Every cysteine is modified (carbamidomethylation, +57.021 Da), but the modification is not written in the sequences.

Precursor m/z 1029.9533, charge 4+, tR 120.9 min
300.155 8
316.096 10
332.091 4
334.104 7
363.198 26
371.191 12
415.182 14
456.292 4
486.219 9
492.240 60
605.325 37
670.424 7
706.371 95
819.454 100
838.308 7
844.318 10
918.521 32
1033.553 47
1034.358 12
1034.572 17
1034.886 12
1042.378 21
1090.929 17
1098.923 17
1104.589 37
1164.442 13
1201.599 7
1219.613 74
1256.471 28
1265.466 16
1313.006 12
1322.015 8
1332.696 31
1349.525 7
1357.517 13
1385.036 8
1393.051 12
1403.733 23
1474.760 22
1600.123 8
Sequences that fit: {"DDTQIHTHM[Oxidation]CYCEFNDIMDSIAALDADVITIETSR": "85%", "something unlisted": "15%"}
Mods: oxidation on M9
Error: -0.4 ppm
Matched intensity: 87%
Cleavages seen: 16 of 34
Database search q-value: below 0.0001
Observed mass: 4115.784 Da
Fragment ions:
- 300.16: int. ALD
- 316.10: int. MDS-H2O
- 334.10: int. MDS
- 363.20: y3
- 371.19: int. AALD
- 415.18: int. LDAD
- 492.24: y4
- 605.33: y5
- 706.37: y6
- 819.45: y7
- 918.52: y8
- 1033.55: y9
- 1042.38: b16^2+
- 1098.92: b17^2+
- 1104.59: y10
- 1164.44: b18^2+
- 1201.60: y11-H2O
- 1219.61: y11
- 1256.47: b20-H2O^2+
- 1265.47: b20^2+
- 1313.01: b21-H2O^2+
- 1322.02: b21^2+
- 1332.70: y12
- 1357.52: b22^2+
- 1393.05: b23^2+
- 1403.73: y13
- 1474.76: y14
- 1600.12: b27^2+

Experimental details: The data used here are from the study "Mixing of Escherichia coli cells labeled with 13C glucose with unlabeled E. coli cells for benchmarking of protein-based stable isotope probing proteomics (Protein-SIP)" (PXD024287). The biological source of the sample is Escherichia coli. Sample conditions: strain: K-12; material: cell pellet; medium: M9 minimal medium with glucose. The proteins had been digested by trypsin. Tandem mass spectra were obtained on Q Exactive Plus by means of HCD fragmentation.